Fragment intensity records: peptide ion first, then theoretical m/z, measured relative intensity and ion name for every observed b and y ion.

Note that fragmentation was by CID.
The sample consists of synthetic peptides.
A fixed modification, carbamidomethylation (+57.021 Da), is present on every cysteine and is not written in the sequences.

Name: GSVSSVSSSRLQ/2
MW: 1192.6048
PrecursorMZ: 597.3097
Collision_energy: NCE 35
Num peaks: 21
244.129 3 b(3)
260.160 5 y(2)
331.161 3 b(4)
416.262 7 y(3)
418.193 2 b(5)
467.733 5 b(10)²⁺
475.749 16 y(9)²⁺
503.294 15 y(4)
517.262 16 b(6)
524.275 52 b(11)²⁺
568.799 9 y(11)²⁺
590.326 23 y(5)
677.358 100 y(6)
691.326 5 b(8)
776.426 23 y(7)
778.358 4 b(9)
863.458 15 y(8)
934.459 12 b(10)
950.490 12 y(9)
1047.543 23 b(11)
1049.559 2 y(10)

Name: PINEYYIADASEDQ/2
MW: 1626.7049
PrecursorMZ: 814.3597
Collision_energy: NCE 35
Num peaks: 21
262.103 6 y(2)
325.187 2 b(3)
391.146 4 y(3)
454.230 6 b(4)
478.178 23 y(4)
549.215 24 y(5)
617.293 30 b(5)
664.242 58 y(6)
735.279 100 y(7)
780.356 72 b(6)
848.363 71 y(8)
893.440 97 b(7)
964.477 65 b(8)
1011.427 47 y(9)
1079.504 37 b(9)
1150.542 37 b(10)
1174.490 4 y(10)
1237.573 10 b(11)
1303.532 1 y(11)
1366.616 10 b(12)
1481.643 8 b(13)

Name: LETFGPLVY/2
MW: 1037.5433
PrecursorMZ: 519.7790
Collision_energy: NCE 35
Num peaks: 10
182.081 35 y(1)
243.134 3 b(2)
281.150 8 y(2)
344.182 6 b(3)
491.286 32 y(4)
548.271 26 b(5)
695.376 11 y(6)
758.408 12 b(7)
796.424 2 y(7)
857.477 100 b(8)